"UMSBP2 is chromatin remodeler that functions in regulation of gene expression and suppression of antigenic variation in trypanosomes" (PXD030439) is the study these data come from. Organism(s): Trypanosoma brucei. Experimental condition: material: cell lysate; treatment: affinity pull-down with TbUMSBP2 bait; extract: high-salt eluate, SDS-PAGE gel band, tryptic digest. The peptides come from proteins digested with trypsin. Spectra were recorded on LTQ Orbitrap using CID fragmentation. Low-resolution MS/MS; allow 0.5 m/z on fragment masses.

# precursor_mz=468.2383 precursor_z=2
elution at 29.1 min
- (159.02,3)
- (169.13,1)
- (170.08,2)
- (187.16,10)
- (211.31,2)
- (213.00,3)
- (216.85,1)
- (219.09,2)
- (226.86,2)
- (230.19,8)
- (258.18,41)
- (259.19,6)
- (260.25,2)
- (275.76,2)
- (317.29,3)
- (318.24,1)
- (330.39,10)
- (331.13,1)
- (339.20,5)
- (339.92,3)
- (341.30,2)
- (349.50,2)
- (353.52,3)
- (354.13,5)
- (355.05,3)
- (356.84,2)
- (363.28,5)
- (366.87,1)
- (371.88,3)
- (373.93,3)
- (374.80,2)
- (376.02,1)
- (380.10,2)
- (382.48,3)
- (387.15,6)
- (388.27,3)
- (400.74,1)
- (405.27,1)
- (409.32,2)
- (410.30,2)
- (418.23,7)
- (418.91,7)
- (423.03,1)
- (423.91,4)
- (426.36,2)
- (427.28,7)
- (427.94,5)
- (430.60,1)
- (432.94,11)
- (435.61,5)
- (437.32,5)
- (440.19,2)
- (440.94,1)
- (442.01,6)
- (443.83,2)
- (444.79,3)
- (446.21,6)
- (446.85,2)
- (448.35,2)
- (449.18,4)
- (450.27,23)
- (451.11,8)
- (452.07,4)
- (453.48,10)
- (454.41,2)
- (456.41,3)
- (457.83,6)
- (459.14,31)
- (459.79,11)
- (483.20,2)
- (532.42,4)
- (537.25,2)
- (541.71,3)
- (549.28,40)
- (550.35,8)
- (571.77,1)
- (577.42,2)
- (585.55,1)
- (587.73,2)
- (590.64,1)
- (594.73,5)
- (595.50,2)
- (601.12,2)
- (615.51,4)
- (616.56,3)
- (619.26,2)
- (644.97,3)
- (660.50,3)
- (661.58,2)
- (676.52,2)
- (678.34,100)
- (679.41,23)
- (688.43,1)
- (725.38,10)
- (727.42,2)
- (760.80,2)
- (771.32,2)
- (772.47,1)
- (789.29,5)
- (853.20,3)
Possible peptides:
1. AWEMTGLK: 99%
Chemical formula: C42H66N10O12S | Precursor error: +4.1 ppm | Explained intensity: 49% | Cleavages seen: 6 of 7 | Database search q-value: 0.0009 | Observed mass: 934.462 Da | Stretches of unproven order: G6-L7
Peak identities:
Imm-W	159.02
a(2)	230.19
b(2)	258.18
y(3)	317.29
b(3)	387.15
y(4)	418.23
y(7)^2	432.94
precursor-H2O^2	459.14
y(5)	549.28
y(5) 13C	550.35
y(6)	678.34
y(6) 13C	679.41
b(7)-H2O	771.32
b(7)-H2O 13C	772.47
b(7)	789.29